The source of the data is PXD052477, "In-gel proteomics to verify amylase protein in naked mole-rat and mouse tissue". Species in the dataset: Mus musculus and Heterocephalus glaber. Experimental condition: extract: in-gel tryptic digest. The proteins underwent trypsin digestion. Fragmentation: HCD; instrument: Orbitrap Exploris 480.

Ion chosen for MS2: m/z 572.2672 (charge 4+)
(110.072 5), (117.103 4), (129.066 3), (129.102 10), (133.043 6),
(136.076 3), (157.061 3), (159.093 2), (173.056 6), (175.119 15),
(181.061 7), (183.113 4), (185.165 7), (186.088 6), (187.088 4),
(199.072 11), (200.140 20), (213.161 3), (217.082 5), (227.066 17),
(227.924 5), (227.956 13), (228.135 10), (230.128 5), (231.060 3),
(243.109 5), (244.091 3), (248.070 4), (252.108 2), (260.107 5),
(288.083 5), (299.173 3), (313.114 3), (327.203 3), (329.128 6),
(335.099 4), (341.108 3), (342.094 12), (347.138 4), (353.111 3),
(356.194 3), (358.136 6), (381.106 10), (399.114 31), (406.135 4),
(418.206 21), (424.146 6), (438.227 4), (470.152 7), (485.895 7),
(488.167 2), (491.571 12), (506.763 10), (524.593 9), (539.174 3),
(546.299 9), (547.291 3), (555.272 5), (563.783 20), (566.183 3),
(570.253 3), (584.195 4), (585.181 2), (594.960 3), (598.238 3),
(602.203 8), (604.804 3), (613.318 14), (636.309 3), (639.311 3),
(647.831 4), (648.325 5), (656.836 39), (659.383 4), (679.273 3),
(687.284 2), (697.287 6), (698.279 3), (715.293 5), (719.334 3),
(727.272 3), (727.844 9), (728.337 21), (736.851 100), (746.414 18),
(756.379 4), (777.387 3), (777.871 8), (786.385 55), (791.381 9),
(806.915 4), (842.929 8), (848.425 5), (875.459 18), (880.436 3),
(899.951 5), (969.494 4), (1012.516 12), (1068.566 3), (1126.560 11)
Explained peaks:
110.072 immonium H
129.066 int GA
133.043 immonium C(cam)
173.056 int DG
175.119 y1
185.165 int IV-CO
186.088 int AN
200.140 int NI-CO
213.161 int IV
217.082 a2
227.066 b2-H2O
228.135 int NI
231.060 int DD
243.109 int GAN
244.091 int DGA
248.070 int C(cam)S
252.108 int NH
260.107 int VC(cam)
288.083 int DDG
299.173 int ANI
327.203 int NIV
329.128 int VC(cam)S-H2O
342.094 b3-H2O
347.138 int VC(cam)S
356.194 int GANI
358.136 int DGAN
399.114 b4-H2O
418.206 y4
438.227 y8(2+)
470.152 b5-H2O
488.167 b5
491.571 y13(3+)
506.763 y9(2+)
524.593 y14(3+)
546.299 y5
555.272 y10-NH3(2+)
563.783 y10(2+)
584.195 b6-H2O
585.181 b6-NH3
602.203 b6
604.804 y11-NH3(2+)
613.318 y11(2+)
647.831 y12-H2O(2+)
648.325 y12-NH3(2+)
656.836 y12(2+)
659.383 y6
697.287 b7-H2O
715.293 b7
727.844 y13-H2O(2+)
728.337 y13-NH3(2+)
736.851 y13(2+)
746.414 y7
777.387 y14-H2O(2+)
777.871 y14-NH3(2+)
786.385 y14(2+)
842.929 y15(2+)
875.459 y8
899.951 y16(2+)
1012.516 y9
1126.560 y10
Putative peptide: EDDGANIVC(cam)SVNHESLKGADR
Assignment confidence: 99%
PTMs: carbamidomethylation on C9; Mass error: +2.4 ppm; Matched intensity: 78%; From protein: Cell adhesion molecule 3 (Cadm3, Q99N28); Protein's organism: Mus musculus; Observed mass: 2285.040 Da